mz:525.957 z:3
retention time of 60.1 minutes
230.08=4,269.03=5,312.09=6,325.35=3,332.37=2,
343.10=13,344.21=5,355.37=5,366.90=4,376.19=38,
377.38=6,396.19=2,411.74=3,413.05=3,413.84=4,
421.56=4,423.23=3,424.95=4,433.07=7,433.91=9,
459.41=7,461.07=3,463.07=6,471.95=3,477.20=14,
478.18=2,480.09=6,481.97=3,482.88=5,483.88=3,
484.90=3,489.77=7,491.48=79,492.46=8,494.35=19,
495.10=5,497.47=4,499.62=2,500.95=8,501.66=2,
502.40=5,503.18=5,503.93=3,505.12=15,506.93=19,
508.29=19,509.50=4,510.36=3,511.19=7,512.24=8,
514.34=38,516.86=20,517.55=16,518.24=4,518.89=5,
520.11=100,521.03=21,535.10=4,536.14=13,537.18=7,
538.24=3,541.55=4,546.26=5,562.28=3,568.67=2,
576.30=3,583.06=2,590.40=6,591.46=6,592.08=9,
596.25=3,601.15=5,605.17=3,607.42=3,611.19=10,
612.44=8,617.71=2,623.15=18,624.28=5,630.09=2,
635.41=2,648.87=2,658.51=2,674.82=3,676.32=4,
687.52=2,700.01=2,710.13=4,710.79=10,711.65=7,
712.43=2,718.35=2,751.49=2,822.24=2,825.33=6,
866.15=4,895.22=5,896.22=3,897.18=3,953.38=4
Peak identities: 376.19 [y1 +K[TMT6plex]] | 536.14 [y2 +C[Carbamidomethyl]] | 623.15 [y3 +S] | 433.91 [y5^2 +DQ] | 343.10 [b1 +[TMT6plex]-I] | 611.19 [b4 +PGN] | 825.33 [b6 +VD] | 953.38 [b7 +Q] | 477.20 [b7^2] | 520.11 [precursor-H2O^3] | 377.38 [y1 iso1] | 624.28 [y3 iso1]
Assignment: [TMT6plex]-IPGNVDQSC[Carbamidomethyl]K[TMT6plex]
Conf.: confident
Mods: a TMT 6/10/11-plex tag on the N-terminus, carbamidomethylation on C9 and a TMT 6/10/11-plex tag on K10
Formula: C61[13C]8H116N16[15N]2O21S
Intensity explained: 29%
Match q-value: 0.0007
Protein: Serine/threonine-protein kinase Nek1 (Nek1, P51954)
Neutral mass: 1574.849 Da

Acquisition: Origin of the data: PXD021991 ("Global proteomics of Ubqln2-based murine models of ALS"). The study's record names Homo sapiens and Mus musculus. Protein digestion was performed with trypsin. Which fragmentation method? CID. Fragment m/z values are accurate only to about 0.5.